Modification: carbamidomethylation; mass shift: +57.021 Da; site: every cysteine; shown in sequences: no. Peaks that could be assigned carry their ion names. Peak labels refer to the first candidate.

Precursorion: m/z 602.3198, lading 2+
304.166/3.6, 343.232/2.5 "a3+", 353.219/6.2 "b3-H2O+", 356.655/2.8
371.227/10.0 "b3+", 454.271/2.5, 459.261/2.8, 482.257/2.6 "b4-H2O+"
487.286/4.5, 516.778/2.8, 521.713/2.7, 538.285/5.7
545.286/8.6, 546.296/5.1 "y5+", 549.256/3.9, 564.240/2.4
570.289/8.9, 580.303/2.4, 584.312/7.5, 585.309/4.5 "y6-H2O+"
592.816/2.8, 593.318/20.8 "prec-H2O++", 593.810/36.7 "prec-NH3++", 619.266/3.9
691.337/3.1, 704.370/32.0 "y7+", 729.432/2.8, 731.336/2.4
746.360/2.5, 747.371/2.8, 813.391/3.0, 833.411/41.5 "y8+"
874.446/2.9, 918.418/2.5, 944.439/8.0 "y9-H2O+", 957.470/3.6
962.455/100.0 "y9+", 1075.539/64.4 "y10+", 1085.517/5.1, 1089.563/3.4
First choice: KLEETGGNVTR (0.99)
Molecular formula: C49H86N16O19
Theoretical neutral mass: 1202.6255 Da
Precursor mass error: -0.4 ppm
Intensity explained: 77%
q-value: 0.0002
Observed mass: 1202.625 Da
Order taken from the database: T5-G6, G7-R11

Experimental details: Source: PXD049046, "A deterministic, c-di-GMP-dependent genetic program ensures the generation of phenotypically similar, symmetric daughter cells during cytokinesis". The sample material stems from Myxococcus xanthus. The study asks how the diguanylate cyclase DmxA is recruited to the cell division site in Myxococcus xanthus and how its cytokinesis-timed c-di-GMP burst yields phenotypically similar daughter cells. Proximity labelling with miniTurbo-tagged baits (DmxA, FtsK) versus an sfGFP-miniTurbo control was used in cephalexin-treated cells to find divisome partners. Conditions of this sample: material: cells; treatment: biotin 100 µM and cephalexin 35 µg/ml; time: 4 h; medium: 1% CTT liquid medium; extract: streptavidin enrichment of biotinylated proteins, on-bead tryptic digest. Enzyme used for proteolysis: trypsin. Precursors were fragmented using HCD; instrument: Orbitrap Exploris 480.